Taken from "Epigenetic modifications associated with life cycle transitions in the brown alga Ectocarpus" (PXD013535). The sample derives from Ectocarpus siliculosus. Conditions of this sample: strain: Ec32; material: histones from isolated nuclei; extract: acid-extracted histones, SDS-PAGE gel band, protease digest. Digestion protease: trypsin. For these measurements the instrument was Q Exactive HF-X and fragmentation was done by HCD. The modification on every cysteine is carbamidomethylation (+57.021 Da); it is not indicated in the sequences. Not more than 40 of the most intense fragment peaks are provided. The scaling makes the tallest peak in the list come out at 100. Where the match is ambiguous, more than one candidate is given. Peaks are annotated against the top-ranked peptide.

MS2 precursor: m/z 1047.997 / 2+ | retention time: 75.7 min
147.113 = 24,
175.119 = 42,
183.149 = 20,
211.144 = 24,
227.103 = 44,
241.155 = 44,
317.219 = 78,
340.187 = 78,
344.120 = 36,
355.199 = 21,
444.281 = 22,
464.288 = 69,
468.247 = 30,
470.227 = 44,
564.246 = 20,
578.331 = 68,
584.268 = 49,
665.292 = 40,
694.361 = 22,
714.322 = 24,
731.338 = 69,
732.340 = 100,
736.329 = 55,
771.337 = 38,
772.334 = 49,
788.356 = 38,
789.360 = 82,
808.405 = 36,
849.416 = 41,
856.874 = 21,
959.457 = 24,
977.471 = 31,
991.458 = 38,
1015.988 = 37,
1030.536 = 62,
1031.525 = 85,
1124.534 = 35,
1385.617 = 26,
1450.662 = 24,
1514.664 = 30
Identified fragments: 175.119 y1, 564.246 y4, 665.292 y5, 736.329 y6, 849.416 y7, 977.471 y8, 1124.534 y9, 1385.617 y11, 1514.664 y12, 991.458 y16^2, 211.144 b2, 340.187 b3, 959.457 y8-H2O, 1450.662 y12-CH4SO, 183.149 a2, 468.247 internal PELQ
Peptide: IPELQENM(+15.99)FQLATEMER, 99%
Modified residues: oxidation on M8
Formula: C89H143N23O31S2
Explained intensity: 33%
Bond coverage: 12 of 16
Species: Ectocarpus siliculosus